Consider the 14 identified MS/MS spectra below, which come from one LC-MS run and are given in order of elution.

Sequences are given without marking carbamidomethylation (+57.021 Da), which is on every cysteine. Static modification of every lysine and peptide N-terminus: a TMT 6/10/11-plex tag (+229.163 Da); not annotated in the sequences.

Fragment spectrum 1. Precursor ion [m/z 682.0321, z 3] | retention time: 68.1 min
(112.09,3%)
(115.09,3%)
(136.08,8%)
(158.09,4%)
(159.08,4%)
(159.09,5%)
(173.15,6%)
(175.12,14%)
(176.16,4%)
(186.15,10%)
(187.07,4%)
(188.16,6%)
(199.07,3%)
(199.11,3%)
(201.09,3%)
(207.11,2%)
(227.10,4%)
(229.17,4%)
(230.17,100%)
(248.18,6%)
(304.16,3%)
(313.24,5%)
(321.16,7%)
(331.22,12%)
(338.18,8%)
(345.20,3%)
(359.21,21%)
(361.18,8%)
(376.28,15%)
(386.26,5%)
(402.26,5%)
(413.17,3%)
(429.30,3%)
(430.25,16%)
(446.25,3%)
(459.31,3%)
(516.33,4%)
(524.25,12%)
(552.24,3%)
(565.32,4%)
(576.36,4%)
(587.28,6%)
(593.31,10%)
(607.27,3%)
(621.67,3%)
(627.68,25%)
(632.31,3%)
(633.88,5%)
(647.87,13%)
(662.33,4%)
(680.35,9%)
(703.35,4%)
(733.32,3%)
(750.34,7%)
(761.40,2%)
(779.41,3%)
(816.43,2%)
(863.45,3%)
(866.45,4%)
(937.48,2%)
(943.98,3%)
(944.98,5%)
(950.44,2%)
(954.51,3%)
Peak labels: 338.18 y2 +RY, 524.25 y4 +GE, 750.34 y6 +PE, 359.21 b1 +E, 430.25 b2 +A, 593.31 b3 +Y, 680.35 b4 +S, 779.41 b5 +V, 866.45 b6 +S, 937.48 b7 +A, 647.87 b8++ +K, 321.16 y2-NH3, 733.32 y6-NH3, 662.33 b4-H2O, 761.40 b5-H2O, 331.22 a1, 402.26 a2, 565.32 a3, 413.17 PEGE internal, 516.33 SAK internal, 112.09 immonium R-NH3, 136.08 immonium Y, 230.17 tag ion
Proposed sequence: EAYSVSAKPEGERY (near certain, 99%)
Calculated monoisotopic mass: 2043.0679 Da
From protein: Multifunctional fusion protein (rbcS, Q4G3F3)

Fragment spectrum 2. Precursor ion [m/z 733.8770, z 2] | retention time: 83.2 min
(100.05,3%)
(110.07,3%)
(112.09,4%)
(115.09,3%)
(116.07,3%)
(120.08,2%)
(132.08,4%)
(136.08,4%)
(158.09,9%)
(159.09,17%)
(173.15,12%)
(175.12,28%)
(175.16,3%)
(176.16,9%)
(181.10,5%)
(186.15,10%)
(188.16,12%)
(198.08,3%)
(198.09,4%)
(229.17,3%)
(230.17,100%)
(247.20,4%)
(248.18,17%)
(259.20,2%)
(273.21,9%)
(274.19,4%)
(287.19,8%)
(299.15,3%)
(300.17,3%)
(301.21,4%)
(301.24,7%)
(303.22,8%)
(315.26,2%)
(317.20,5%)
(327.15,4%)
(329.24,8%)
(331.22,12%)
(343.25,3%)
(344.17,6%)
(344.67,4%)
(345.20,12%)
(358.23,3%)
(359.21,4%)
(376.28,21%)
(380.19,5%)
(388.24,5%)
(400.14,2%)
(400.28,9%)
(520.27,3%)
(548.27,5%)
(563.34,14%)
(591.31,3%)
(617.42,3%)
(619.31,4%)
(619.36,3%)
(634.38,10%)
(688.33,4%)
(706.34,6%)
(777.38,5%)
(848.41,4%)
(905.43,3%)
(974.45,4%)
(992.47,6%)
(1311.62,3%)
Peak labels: 175.12 y1 +R, 331.22 b1 +T, 388.24 b2 +G, 548.27 b3 +C, 619.31 b4 +A, 706.34 b5 +S, 777.38 b6 +A, 848.41 b7 +A, 905.43 b8 +G, 992.47 b9 +S, 158.09 y1-NH3, 344.17 y2-NH3, 688.33 b5-H2O, 974.45 b9-H2O, 303.22 a1, 520.27 a3, 591.31 a4, 112.09 immonium R-NH3, 159.09 immonium W, 230.17 tag ion
Proposed sequence: TGCASAAGSLWR isolated at M+1 (near certain, 99%)
Calculated monoisotopic mass: 1464.7346 Da

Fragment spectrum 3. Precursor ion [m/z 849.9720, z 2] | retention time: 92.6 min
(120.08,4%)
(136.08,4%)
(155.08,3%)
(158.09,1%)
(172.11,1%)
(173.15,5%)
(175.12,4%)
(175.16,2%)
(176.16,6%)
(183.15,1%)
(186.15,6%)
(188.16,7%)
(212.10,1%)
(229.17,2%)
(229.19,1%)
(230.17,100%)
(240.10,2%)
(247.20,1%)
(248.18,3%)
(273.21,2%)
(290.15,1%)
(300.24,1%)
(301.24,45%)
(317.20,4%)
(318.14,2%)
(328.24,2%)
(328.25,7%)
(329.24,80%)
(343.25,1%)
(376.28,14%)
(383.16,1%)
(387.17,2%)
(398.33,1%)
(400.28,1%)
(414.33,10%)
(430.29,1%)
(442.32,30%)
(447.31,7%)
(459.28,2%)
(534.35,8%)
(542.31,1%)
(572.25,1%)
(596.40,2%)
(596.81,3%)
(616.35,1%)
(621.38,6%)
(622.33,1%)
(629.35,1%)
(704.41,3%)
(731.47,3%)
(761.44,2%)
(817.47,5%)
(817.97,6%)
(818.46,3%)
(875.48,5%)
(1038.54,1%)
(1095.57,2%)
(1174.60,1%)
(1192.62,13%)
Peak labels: 376.28 y1 +K, 447.31 y2 +A, 534.35 y3 +S, 621.38 y4 +S, 329.24 b1 +V, 442.32 b2 +I, 596.40 b4 +PG, 430.29 y2-NH3, 704.41 y5-CH4SO, 761.44 y6-CH4SO, 818.46 y7-CH4SO, 875.48 y8-CH4SO, 1038.54 y9-CH4SO, 1095.57 y10-CH4SO, 1192.62 y11-CH4SO, 301.24 a1, 414.33 a2, 817.47 p-CH4SO++, 155.08 PG internal, 318.14 PGY internal, 136.08 immonium Y, 230.17 tag ion, 817.97 p-CH4SO++ isotope
Proposed sequence: VIPGYGGGM[+15.9949]SSAK isolated at M+1 (near certain, 98%)
Calculated monoisotopic mass: 1696.9224 Da
From protein: Enoyl-ACP reductase (EMIHUDRAFT_462385, R1DPI9)

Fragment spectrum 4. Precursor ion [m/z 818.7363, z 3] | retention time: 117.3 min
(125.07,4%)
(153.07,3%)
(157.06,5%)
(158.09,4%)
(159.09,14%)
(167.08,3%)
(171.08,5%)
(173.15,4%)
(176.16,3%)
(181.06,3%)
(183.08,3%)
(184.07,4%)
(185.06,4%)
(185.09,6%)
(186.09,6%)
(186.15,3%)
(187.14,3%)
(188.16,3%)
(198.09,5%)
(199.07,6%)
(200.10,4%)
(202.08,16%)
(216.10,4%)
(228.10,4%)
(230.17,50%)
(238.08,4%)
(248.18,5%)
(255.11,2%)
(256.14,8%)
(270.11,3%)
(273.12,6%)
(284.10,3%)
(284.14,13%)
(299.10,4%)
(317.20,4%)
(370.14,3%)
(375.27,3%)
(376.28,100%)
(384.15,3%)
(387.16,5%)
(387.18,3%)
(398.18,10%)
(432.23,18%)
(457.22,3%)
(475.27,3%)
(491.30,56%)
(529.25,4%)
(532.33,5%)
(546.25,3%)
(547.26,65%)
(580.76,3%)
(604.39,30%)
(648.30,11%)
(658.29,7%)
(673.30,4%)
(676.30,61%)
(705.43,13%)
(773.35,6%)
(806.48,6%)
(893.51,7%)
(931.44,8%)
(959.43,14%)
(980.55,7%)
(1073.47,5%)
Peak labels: 376.28 y1 +K, 491.30 y2 +D, 604.39 y3 +L, 705.43 y4 +T, 806.48 y5 +T, 893.51 y6 +S, 980.55 y7 +S, 317.20 b1 +S, 432.23 b2 +D, 547.26 b3 +D, 676.30 b4 +E, 773.35 b5 +P, 959.43 b6 +W, 1073.47 b7 +N, 529.25 b3-H2O, 658.29 b4-H2O, 648.30 a4, 931.44 a6, 158.09 NA-CO internal, 184.07 NS-H2O internal, 186.09 NA internal, 198.09 QS-H2O internal, 200.10 AQ internal, 202.08 NS internal, 216.10 QS internal, 255.11 SNA-H2O internal, 256.14 PW-CO internal, 273.12 SNA internal, 284.14 PW internal, 387.16 NSNA internal, 398.18 PWN internal, 159.09 immonium W, 230.17 tag ion
Proposed sequence: SDDEPWNSNAQSSTTLDK isolated at M+1 (near certain, 99%)
Calculated monoisotopic mass: 2452.1760 Da

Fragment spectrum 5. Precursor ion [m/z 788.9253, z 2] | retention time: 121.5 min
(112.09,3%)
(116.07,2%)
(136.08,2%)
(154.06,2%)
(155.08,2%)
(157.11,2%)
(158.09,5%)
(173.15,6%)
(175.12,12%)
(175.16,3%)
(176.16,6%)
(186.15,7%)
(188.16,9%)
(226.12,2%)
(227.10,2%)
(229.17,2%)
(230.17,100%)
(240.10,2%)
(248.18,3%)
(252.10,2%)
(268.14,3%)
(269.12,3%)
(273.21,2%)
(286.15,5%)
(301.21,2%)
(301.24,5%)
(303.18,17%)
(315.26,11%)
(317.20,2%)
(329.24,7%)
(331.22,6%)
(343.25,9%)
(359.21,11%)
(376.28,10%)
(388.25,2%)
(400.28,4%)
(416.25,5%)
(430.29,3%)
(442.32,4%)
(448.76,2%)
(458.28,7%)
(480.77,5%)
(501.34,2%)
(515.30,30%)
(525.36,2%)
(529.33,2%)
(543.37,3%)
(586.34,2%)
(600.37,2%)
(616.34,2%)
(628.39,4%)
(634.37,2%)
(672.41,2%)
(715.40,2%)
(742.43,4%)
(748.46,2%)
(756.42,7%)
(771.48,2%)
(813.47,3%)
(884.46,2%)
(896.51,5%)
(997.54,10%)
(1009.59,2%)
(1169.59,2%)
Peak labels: 175.12 y1 +R, 303.18 y2 +Q, 616.34 y5 +LAE, 343.25 b1 +I, 400.28 b2 +G, 515.30 b3 +D, 628.39 b4 +I, 742.43 b5 +N, 813.47 b6 +A, 157.11 y1-H2O, 158.09 y1-NH3, 286.15 y2-NH3, 884.46 y8-CH4SO, 997.54 y9-CH4SO, 1169.59 y11-CH4SO, 896.51 b7-CH4SO, 1009.59 b8-CH4SO, 315.26 a1, 756.42 p-CH4SO++, 112.09 immonium R-NH3, 230.17 tag ion
Proposed sequence: IGDINAM[+15.9949]LAEQR isolated at M+1 (near certain, 99%)
Calculated monoisotopic mass: 1574.8289 Da

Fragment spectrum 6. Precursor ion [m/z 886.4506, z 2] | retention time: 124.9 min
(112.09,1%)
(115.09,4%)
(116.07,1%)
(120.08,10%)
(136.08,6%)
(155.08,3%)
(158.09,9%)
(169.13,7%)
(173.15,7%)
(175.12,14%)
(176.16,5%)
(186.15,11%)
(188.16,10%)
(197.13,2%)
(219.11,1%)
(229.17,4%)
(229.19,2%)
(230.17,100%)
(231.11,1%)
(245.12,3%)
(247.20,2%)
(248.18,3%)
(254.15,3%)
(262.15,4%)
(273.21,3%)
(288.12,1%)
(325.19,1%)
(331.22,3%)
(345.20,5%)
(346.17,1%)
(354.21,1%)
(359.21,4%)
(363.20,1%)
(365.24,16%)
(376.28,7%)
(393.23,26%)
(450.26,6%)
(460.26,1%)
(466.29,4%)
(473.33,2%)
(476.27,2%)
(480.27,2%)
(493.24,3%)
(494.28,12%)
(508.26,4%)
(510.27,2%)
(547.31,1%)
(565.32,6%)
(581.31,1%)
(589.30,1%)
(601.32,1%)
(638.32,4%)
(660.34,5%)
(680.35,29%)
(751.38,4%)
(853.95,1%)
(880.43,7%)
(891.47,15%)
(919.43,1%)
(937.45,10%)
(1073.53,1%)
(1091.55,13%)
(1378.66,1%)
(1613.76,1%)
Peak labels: 175.12 y1 +R, 262.15 y2 +S, 363.20 y3 +T, 510.27 y4 +F, 581.31 y5 +A, 638.32 y6 +G, 891.47 y9 +GPV, 1091.55 y11 +AE, 1378.66 y14 +TAD, 393.23 b1 +Y, 494.28 b2 +T, 565.32 b3 +A, 680.35 b4 +D, 751.38 b5 +A, 880.43 b6 +E, 937.45 b7 +G, 158.09 y1-NH3, 245.12 y2-NH3, 346.17 y3-NH3, 493.24 y4-NH3, 1073.53 y11-H2O, 476.27 b2-H2O, 547.31 b3-H2O, 919.43 b7-H2O, 365.24 a1, 466.29 a2, 155.08 GP internal, 169.13 PV-CO internal, 197.13 PV internal, 219.11 AF internal, 254.15 GPV internal, 288.12 TAD internal, 325.19 PVGA internal, 112.09 immonium R-NH3, 120.08 immonium F, 136.08 immonium Y, 230.17 tag ion
Proposed sequence: YTADAEGPVGAFTSR isolated at M+1 (near certain, 99%)
Calculated monoisotopic mass: 1769.8787 Da
From protein: Uncharacterized protein (EMIHUDRAFT_434557, R1FA64)

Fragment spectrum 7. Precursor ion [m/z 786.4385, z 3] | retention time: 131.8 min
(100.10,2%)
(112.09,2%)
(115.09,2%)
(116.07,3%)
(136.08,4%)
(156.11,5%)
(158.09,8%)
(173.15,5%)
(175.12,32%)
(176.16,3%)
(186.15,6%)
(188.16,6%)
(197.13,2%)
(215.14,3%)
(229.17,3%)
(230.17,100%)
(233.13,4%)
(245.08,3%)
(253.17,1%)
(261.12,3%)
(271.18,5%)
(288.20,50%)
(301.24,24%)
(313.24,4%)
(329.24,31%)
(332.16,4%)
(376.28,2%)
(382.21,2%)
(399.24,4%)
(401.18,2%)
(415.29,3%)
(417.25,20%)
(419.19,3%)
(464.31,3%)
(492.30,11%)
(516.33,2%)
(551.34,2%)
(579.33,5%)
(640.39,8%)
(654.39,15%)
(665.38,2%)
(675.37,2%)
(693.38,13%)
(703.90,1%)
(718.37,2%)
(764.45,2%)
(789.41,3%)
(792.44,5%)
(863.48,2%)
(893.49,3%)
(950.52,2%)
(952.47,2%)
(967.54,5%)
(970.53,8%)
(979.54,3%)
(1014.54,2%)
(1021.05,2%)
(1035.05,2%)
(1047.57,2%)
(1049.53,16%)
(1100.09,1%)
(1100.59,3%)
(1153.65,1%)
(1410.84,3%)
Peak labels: 175.12 y1 +R, 288.20 y2 +I, 417.25 y3 +E, 718.37 y6 +SVD, 789.41 y7 +A, 952.47 y8 +Y, 1049.53 y9 +P, 703.90 y10++ +K, 1014.54 y16++, 329.24 b1 +V, 492.30 b2 +Y, 579.33 b3 +S, 693.38 b4 +N, 792.44 b5 +V, 893.49 b6 +T, 950.52 b7 +G, 654.39 b8++ +K, 863.48 b12++, 970.53 b14++ +VD, 1035.05 b15++ +E, 158.09 y1-NH3, 271.18 y2-NH3, 399.24 y3-H2O, 675.37 b4-H2O, 301.24 a1, 464.31 a2, 551.34 a3, 665.38 a4, 764.45 a5, 233.13 PY-CO internal, 245.08 DE internal, 261.12 PY internal, 332.16 PYA internal, 415.29 GK internal, 419.19 PYAS internal, 516.33 TGK internal, 112.09 immonium R-NH3, 136.08 immonium Y, 230.17 tag ion
Proposed sequence: VYSNVTGKPYASVDEIR isolated at M+1 (near certain, 99%)
Calculated monoisotopic mass: 2355.2840 Da

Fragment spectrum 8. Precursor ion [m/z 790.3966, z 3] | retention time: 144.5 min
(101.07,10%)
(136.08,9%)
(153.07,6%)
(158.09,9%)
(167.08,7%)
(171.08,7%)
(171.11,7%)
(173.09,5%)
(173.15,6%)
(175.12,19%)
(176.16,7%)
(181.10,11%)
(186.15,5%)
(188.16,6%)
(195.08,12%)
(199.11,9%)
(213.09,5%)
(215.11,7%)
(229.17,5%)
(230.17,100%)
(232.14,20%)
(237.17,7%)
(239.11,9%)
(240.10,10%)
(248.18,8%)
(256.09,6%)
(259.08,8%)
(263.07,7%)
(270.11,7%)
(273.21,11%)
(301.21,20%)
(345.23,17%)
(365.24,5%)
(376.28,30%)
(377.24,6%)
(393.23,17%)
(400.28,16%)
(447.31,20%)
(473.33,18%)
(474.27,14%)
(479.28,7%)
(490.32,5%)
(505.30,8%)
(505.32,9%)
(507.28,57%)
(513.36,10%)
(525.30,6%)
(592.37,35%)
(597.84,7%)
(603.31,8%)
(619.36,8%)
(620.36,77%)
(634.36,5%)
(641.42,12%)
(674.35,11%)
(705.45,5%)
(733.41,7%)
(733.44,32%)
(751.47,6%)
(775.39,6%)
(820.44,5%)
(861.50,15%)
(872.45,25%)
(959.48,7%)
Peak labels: 175.12 y1 +R, 232.14 y2 +G, 345.23 y3 +I, 474.27 y4 +E, 603.31 y5 +E, 674.35 y6 +A, 775.39 y7 +T, 872.45 y8 +P, 959.48 y9 +S, 393.23 b1 +Y, 507.28 b2 +N, 620.36 b3 +L, 733.44 b4 +L, 861.50 b5 +Q, 158.09 y1-NH3, 215.11 y2-NH3, 365.24 a1, 479.28 a2, 592.37 a3, 705.45 a4, 171.11 IG internal, 173.09 TA internal, 181.10 PT-H2O internal, 199.11 PT internal, 263.07 M[+15.9949]D internal, 101.07 immonium Q, 136.08 immonium Y, 230.17 tag ion
Proposed sequence: YNLLQQM[+15.9949]DGTSPTAEEIGR isolated at M+1 (near certain, 99%)
Calculated monoisotopic mass: 2367.1579 Da

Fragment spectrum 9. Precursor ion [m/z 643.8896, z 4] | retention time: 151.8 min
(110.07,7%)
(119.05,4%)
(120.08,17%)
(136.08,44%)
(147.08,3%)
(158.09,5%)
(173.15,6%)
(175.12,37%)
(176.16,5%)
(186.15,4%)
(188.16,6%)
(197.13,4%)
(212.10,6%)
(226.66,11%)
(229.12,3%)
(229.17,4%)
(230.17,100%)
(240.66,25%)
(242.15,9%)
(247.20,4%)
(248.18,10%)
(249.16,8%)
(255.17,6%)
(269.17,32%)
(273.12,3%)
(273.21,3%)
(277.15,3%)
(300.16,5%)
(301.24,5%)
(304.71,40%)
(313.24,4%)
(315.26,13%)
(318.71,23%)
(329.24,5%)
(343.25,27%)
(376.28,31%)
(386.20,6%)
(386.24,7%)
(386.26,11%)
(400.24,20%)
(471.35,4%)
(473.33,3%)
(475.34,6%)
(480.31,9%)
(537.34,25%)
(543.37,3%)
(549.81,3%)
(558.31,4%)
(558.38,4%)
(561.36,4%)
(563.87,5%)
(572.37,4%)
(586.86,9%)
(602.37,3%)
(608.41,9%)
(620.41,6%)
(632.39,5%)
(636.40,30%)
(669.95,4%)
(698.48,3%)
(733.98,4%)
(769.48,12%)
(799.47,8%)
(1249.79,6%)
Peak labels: 376.28 y1 +K, 475.34 y2 +V, 343.25 b1 +L, 480.31 b2 +H, 240.66 b2++, 537.34 b3 +G, 269.17 b3++, 636.40 b4 +V, 318.71 b4++, 799.47 b5 +Y, 400.24 b5++, 549.81 b8++ +LEG, 558.38 y3-CH4SO, 769.48 y5-CH4SO, 315.26 a1, 608.41 a4, 212.10 PN internal, 249.16 YL-CO internal, 277.15 YL internal, 300.16 LEG internal, 471.35 LK internal, 110.07 immonium H, 136.08 immonium Y, 230.17 tag ion
Proposed sequence: LHGVYLEGAVLKPNM[+15.9949]VK isolated at M+1 (near certain, 98%)
Calculated monoisotopic mass: 2570.5227 Da
From protein: fructose-bisphosphate aldolase (EHUX00137_LOCUS43421, A0A6T0BKL7)

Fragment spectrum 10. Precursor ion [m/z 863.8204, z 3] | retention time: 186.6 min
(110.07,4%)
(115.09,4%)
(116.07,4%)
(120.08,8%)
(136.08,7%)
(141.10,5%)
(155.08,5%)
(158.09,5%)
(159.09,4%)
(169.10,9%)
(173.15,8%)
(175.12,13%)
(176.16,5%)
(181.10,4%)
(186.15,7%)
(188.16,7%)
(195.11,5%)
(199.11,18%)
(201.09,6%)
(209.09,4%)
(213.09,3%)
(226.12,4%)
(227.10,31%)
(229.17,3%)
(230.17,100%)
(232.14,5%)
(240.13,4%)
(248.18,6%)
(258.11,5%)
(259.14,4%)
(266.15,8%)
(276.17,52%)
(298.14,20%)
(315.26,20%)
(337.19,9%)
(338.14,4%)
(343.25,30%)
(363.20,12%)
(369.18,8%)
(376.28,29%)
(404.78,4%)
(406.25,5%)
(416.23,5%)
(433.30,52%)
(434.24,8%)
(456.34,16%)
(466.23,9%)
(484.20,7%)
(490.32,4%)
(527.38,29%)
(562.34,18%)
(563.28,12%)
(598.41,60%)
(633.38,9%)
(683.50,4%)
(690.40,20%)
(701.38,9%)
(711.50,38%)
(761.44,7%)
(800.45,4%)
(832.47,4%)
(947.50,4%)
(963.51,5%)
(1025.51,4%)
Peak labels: 376.28 y1 +K, 433.30 y2 +G, 562.34 y3 +E, 633.38 y4 +A, 690.40 y5 +G, 761.44 y6 +A, 832.47 y7 +A, 947.50 y8 +D, 343.25 b1 +L, 456.34 b2 +L, 527.38 b3 +A, 598.41 b4 +A, 711.50 b5 +L, 337.19 y5-NH3++, 315.26 a1, 683.50 a5, 141.10 PA-CO internal, 169.10 PA internal, 195.11 PP internal, 199.11 EP-CO internal, 201.09 AE internal, 209.09 EP-H2O internal, 227.10 EP internal, 240.13 PAA internal, 258.11 AAD internal, 266.15 PPA internal, 298.14 AEP internal, 363.20 PPPA internal, 369.18 PAAE internal, 434.24 PPPAA internal, 466.23 PPAAE internal, 484.20 PEAAD internal, 563.28 PPPAAE internal, 230.17 tag ion
Proposed sequence: LLAALPPPAAEPEAADAAGAEGK isolated at M+1 (near certain, 99%)
Calculated monoisotopic mass: 2587.4263 Da
From protein: PCI domain-containing protein (EMIHUDRAFT_463036, R1D2V9)

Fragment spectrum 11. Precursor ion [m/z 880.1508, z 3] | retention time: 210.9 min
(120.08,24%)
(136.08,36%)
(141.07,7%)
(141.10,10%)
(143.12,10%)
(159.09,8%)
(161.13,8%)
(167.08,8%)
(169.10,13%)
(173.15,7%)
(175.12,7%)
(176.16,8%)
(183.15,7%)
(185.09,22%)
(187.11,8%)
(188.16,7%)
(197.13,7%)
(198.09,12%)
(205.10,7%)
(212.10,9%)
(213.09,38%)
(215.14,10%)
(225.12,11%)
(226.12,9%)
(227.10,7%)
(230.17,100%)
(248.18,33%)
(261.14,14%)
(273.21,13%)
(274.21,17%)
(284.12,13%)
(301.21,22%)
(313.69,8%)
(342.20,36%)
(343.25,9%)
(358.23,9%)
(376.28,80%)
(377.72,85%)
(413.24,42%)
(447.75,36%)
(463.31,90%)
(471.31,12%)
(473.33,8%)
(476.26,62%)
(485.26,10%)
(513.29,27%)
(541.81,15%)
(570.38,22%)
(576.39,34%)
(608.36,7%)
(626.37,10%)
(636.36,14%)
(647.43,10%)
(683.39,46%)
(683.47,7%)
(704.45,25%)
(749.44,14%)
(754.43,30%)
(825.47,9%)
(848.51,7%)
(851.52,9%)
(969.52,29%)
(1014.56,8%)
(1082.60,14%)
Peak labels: 376.28 y1 +K, 463.31 y2 +S, 576.39 y3 +L, 647.43 y4 +A, 704.45 y5 +G, 851.52 y6 +F, 301.21 b1 +A, 513.29 b3 +PD, 626.37 b4 +L, 683.39 b5 +G, 754.43 b6 +A, 825.47 b7 +A, 969.52 b9 +SG, 1082.60 b10 +L, 608.36 b4-H2O, 273.21 a1, 120.08 immonium F, 230.17 tag ion
Proposed sequence: APDLGAASGLVAGGVSSM[+15.9949]FGALSK isolated at M+1 (near certain, 99%)
Calculated monoisotopic mass: 2636.4249 Da
From protein: Uncharacterized protein (EHUX00137_LOCUS32372, A0A7S3T521)

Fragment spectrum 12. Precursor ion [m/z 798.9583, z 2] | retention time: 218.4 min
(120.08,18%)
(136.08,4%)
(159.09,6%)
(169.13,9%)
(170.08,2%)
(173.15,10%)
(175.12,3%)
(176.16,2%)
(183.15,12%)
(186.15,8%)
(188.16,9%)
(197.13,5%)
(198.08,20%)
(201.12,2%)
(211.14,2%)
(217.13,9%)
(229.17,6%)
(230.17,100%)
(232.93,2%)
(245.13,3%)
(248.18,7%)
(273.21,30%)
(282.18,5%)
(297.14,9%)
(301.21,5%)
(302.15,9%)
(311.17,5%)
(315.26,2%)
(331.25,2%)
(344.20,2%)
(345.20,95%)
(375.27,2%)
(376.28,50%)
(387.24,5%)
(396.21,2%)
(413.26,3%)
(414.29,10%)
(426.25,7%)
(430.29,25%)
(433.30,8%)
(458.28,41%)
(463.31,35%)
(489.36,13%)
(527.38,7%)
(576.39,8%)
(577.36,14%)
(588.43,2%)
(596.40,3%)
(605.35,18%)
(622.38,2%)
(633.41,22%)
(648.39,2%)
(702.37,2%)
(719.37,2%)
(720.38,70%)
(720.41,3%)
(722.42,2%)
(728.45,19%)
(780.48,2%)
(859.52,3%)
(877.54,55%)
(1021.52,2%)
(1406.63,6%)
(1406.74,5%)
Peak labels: 376.28 y1 +K, 463.31 y2 +S, 576.39 y3 +L, 633.41 y4 +G, 780.48 y5 +F, 877.54 y6 +P, 345.20 b1 +D, 458.28 b2 +L, 605.35 b3 +F, 720.38 b4 +D, 1021.52 b7 +PFG, 859.52 y6-H2O, 702.37 b4-H2O, 430.29 a2, 577.36 a3, 201.12 LS internal, 217.13 PF-CO internal, 245.13 PF internal, 302.15 PFG internal, 120.08 immonium F, 230.17 tag ion
Proposed sequence: DLFDPFGLSK (near certain, 99%)
Calculated monoisotopic mass: 1595.8965 Da
From protein: Light harvesting protein (Lhcf24, R1DAV6)

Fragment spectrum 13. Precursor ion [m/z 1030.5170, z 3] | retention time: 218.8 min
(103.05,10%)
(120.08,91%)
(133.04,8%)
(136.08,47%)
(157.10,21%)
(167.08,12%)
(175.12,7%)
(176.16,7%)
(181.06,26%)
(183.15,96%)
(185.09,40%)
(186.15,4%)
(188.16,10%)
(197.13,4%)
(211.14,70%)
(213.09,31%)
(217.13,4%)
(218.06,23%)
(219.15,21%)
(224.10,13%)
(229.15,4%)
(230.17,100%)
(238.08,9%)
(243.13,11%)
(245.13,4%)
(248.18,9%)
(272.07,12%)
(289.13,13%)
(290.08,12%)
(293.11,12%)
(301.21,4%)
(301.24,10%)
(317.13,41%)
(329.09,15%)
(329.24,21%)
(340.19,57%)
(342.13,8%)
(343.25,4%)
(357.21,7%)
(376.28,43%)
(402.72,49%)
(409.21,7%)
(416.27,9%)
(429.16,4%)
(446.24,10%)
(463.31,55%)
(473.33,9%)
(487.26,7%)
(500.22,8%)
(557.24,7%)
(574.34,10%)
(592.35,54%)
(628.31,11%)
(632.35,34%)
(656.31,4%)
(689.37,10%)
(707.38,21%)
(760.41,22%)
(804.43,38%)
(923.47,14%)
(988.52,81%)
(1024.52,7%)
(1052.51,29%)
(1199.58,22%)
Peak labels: 376.28 y1 +K, 463.31 y2 +S, 592.35 y3 +E, 707.38 y4 +D, 804.43 y5 +P, 402.72 y5++, 446.24 y6++ +S, 988.52 y7 +P, 329.24 b1 +V, 416.27 b2 +S, 632.35 b4 +TN[+0.9840], 689.37 b5 +G, 760.41 b6 +A, 923.47 b7 +Y, 1052.51 b8 +E, 1199.58 b9 +F, 574.34 y3-H2O, 301.24 a1, 1024.52 a8, 157.10 GV internal, 167.08 PS-H2O internal, 183.15 PL-CO internal, 185.09 PS internal, 197.13 VP internal, 211.14 PL internal, 213.09 PD internal, 217.13 FP-CO internal, 218.06 CG internal, 243.13 LE internal, 245.13 FP internal, 272.07 EC-H2O internal, 290.08 EC internal, 293.11 YE internal, 317.13 CGV internal, 340.19 PLE internal, 342.13 PDE internal, 429.16 SPDE internal, 487.26 EFPL internal, 500.22 PLEC internal, 557.24 PLECG internal, 656.31 PLECGV internal, 120.08 immonium F, 133.04 immonium C(cam), 136.08 immonium Y, 230.17 tag ion
Proposed sequence: VSTN[+0.9840]GAYEFPLECGVFVPSPDESK isolated at M+1 (very likely, 90%)
Calculated monoisotopic mass: 3087.5153 Da

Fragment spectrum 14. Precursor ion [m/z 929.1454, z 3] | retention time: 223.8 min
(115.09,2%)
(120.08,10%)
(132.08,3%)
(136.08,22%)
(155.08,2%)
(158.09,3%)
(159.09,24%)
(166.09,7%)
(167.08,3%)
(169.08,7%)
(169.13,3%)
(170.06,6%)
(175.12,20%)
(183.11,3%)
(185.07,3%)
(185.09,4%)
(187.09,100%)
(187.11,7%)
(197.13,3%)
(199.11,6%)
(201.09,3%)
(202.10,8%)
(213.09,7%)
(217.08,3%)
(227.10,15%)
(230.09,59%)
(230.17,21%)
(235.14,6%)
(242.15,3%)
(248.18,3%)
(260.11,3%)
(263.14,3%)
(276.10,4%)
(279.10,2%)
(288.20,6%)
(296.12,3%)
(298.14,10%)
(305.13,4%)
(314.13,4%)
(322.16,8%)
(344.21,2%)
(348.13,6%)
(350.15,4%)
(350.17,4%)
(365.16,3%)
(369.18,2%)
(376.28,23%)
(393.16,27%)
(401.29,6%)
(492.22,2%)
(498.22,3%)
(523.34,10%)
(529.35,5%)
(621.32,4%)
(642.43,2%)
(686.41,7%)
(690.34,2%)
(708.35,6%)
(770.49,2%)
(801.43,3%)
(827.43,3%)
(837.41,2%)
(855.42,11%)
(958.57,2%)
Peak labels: 175.12 y1 +R, 288.20 y2 +I, 401.29 y3 +L, 529.35 y4 +Q, 642.43 y5 +L, 770.49 y7 +GA, 958.57 y9 +TS, 344.21 b1 +N, 621.32 b3 +YN, 708.35 b4 +S, 855.42 b5 +F, 158.09 y1-NH3, 690.34 b4-H2O, 837.41 b5-H2O, 827.43 a5, 120.08 immonium F, 136.08 immonium Y, 230.17 tag ion
Proposed sequence: NYNSFPEAAEVM[+15.9949]LDTSGALQLIR isolated at M+1 (near certain, 98%)
Calculated monoisotopic mass: 2783.4003 Da

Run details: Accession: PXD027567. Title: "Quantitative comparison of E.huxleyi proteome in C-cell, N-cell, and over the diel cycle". Material from Emiliania huxleyi was analysed. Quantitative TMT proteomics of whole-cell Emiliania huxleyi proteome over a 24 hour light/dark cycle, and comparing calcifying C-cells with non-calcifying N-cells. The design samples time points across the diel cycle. Peptides were produced with trypsin as the protease. Instrument and fragmentation method: Q Exactive HF, HCD.